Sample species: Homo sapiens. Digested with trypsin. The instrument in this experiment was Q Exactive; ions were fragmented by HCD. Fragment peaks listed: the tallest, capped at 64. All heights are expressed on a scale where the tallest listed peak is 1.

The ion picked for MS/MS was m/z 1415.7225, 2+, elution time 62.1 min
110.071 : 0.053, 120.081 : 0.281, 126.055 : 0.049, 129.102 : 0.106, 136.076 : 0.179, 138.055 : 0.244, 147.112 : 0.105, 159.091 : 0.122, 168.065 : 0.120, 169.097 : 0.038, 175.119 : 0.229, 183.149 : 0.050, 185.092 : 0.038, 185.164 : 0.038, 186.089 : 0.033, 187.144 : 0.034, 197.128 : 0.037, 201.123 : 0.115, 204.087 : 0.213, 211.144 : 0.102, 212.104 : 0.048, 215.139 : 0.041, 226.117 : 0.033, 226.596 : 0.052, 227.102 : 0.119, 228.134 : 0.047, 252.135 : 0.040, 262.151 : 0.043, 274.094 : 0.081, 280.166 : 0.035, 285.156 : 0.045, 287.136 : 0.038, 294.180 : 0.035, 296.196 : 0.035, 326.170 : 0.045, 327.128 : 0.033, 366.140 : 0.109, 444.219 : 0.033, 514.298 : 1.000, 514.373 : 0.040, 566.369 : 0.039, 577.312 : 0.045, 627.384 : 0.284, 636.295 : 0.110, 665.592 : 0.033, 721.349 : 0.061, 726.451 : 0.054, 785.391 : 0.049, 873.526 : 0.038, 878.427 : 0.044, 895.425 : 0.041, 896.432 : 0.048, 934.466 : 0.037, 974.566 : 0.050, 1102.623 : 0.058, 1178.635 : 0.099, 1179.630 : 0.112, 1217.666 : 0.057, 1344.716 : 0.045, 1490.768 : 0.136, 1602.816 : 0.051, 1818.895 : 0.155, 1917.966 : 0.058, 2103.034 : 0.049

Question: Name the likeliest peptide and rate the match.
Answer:
1. VVGQTGWGQVAEQSWDQTFVIPLER [90%]

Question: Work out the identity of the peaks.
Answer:
- 175.119: y_1 +R
- 514.298: y_4 +PLE
- 627.384: y_5 +I
- 726.451: y_6 +V
- 873.526: y_7 +F
- 974.566: y_8 +T
- 1102.623: y_9 +Q
- 1217.666: y_10 +D
- 1490.768: y_12 +SW
- 1818.895: y_15 +AEQ
- 1917.966: y_16 +V
- 2103.034: y_18 +GQ
- 785.391: b_8
- 287.136: y_2-NH3
- 896.432: b_9-NH3
- 183.149: int IP-CO
- 186.089: int GQ
- 211.144: int IP
- 228.134: int QV
- 285.156: int VGQ
- 120.081: imm F
- 159.091: imm W

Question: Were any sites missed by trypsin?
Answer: It has none.